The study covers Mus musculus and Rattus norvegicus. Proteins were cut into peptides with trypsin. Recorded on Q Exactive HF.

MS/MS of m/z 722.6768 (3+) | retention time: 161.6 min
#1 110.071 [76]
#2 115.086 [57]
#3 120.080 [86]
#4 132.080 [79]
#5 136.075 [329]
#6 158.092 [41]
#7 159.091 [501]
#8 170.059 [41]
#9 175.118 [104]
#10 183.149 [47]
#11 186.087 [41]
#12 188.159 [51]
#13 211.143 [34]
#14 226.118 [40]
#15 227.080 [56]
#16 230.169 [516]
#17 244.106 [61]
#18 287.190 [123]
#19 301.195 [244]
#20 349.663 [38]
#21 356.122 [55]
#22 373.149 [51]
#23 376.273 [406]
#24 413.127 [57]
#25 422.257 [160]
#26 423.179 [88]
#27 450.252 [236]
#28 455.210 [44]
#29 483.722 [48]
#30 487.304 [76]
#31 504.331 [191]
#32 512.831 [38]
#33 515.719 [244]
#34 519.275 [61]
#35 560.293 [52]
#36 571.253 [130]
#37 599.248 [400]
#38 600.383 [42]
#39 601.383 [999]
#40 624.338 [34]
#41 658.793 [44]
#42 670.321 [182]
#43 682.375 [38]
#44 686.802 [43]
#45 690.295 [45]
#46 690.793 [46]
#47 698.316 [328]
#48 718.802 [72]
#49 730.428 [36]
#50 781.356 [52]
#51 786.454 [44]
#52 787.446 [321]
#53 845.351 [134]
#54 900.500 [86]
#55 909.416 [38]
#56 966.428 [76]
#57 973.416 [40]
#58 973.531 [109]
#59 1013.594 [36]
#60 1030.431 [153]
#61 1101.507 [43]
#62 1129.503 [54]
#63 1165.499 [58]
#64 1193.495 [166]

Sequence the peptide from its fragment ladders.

Precursor neutral mass is 2165.009 Da (m/z 722.6768, charge state 3+).

In the y series, reading runs from the C-terminus and begins at water plus a proton (19.018):
y1 376.273: +357.255 = K(+229.16)
y2 504.331: +128.058 = Q
y3 601.383: +97.052 = P
y4 730.428: +129.045 = E
y5 787.446: +57.018 = G
y6 973.531: +186.085 = W
Remainder from the last y ion to MH+: 1192.48 = a gap that this step does not resolve

Start at 1.007 (a proton) and follow the b series from the N-terminus:
b1 287.190: +286.183 = G with the terminal +229.16
b2 450.252: +163.062 = Y
b3 599.248: +148.996 = C(+45.99)
b4 698.316: +99.068 = V
b5 845.351: +147.035 = M(+15.99)
b6 973.416: +128.065 = Q
b7 1030.431: +57.015 = G
b8 1193.495: +163.064 = Y

The peptide [TMT6plex]-GYC[Methylthio]VM[Oxidation]QGYWGEPQK[TMT6plex] is the match, with a theoretical mass of 2165.015 Da.

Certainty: 0.99
Ion assignments: 376.273 -> y1, 504.331 -> y2, 601.383 -> y3, 301.195 -> y3 2+, 730.428 -> y4, 787.446 -> y5, 973.531 -> y6, 287.190 -> b1, 450.252 -> b2, 599.248 -> b3, 698.316 -> b4, 845.351 -> b5, 973.416 -> b6, 1030.431 -> b7, 1193.495 -> b8, 487.304 -> y2-NH3, 781.356 -> b5-CH4SO, 909.416 -> b6-CH4SO, 966.428 -> b7-CH4SO, 422.257 -> a2, 571.253 -> a3, 670.321 -> a4, 1165.499 -> a8, 158.092 -> int QG-CO, 186.087 -> int QG, 226.118 -> int PQ, 244.106 -> int WG, 373.149 -> int WGE, 136.075 -> imm(Y), 159.091 -> imm(W), 230.169 -> cleaved tag